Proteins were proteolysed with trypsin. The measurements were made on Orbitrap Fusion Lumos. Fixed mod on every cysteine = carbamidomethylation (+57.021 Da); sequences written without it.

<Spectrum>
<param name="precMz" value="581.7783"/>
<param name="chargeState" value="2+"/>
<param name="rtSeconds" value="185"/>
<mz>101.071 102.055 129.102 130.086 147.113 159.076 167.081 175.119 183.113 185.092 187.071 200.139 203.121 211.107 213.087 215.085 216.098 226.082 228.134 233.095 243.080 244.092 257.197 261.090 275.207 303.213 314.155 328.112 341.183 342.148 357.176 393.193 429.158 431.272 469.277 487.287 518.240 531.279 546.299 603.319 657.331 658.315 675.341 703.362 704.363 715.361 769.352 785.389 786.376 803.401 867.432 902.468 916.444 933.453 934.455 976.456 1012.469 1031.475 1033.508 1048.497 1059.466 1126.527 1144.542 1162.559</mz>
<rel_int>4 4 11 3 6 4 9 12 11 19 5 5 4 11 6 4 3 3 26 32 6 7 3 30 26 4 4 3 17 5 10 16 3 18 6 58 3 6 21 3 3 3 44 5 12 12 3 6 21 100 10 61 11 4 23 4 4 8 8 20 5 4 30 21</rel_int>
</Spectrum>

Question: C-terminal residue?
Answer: It is arginine (R).

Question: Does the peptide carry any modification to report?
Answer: No modifications to list.

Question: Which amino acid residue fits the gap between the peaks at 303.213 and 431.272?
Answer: Gap: 128.059 | Match: glutamine (Q) | Residue mass: 128.059

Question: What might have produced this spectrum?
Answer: EMVQEDQKR [0.99]

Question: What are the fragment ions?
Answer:
imm(Q): 101.071
a1+: 102.055
y1+: 175.119
internal VQ-CO: 200.139
internal DQ-CO: 216.098
internal VQ: 228.134
a2+: 233.095
b2-H2O+: 243.080
internal DQ: 244.092
b2+: 261.090
y2+: 303.213
b3-H2O+: 342.148
internal VQE: 357.176
y3+: 431.272
y4+: 546.299
y5-H2O+: 657.331
y5-NH3+: 658.315
y5+: 675.341
y6-H2O+: 785.389
y6-NH3+: 786.376
y6+: 803.401
y7+: 902.468
y8+: 1033.508

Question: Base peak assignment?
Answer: m/z 803.401 represents y6+, namely the last 6 residues (QEDQKR), charge 1+.

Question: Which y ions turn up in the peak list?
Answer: y1, y2, y3, y4, y5, y6, y7 and y8.